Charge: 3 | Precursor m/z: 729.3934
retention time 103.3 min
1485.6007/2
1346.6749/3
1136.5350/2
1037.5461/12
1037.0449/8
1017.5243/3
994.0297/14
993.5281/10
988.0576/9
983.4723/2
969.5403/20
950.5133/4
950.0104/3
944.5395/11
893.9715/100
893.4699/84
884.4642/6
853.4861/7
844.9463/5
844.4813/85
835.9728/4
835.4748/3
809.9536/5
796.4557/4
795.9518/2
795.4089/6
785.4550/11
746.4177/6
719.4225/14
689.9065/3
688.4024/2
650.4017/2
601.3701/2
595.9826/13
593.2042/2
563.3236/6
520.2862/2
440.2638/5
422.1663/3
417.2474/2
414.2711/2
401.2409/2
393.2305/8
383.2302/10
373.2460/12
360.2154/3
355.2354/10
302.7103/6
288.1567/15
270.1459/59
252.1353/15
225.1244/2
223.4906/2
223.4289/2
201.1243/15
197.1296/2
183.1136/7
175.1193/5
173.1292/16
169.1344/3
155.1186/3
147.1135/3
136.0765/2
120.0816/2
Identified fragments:
175.1193  y1 +R
417.2474  y3 +LE
601.3701  y5 +AI
688.4024  y6 +S
785.4550  y7 +P
393.2305  y7++
969.5403  y9 +PS
1136.5350  y10 +S[Phospho]
1346.6749  y12 +PI
795.4089  y14++ +SR
844.9463  y15++ +V
893.4699  y16++ +P
950.0104  y17++ +L
993.5281  y18++ +S
1037.0449  y19++ +S
201.1243  b2 +IS
288.1567  b3 +S
401.2409  b4 +L
746.4177  y14-H3PO4++
795.9518  y15-H3PO4++
844.4813  y16-H3PO4++
884.4642  y16-H2O++
944.5395  y18-H3PO4++
988.0576  y19-H3PO4++
183.1136  b2-H2O
270.1459  b3-H2O
383.2302  b4-H2O
173.1292  a2
373.2460  a4
169.1344  int(PV-CO)
197.1296  int(PV)
440.2638  int(PVSR)
650.4017  int(PVSRPI)
796.4557  y15-H3PO4++ isotope
893.9715  y16++ isotope
950.5133  y17++ isotope
994.0297  y18++ isotope
1037.5461  y19++ isotope
Leading candidate: ISSLPVSRPIS[Phospho]PSPSAILER - confident, 98%
Mods: phosphorylation on S11
Molecular formula: C93H161N26O32P
Theoretical neutral mass: 2185.1508 Da
Precursor error: +3.5 ppm
Share of listed intensity explained: 83%
Backbone bonds with an ion: 14 of 19
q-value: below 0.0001
Protein: Sickle tail protein homolog (KIAA1217, Q5T5P2)
Location: 351-370
Species: Homo sapiens

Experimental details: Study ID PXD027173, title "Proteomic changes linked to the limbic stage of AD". Species: Homo sapiens. Conditions of this sample: material: brain tissue, perirhinal cortex; clinical group: Alzheimer's disease (Braak stage III-IV); extract: Fe(III)-IMAC phosphopeptide enrichment. Enzyme used for proteolysis: trypsin. Tandem mass spectra were obtained on Q Exactive HF by means of HCD fragmentation.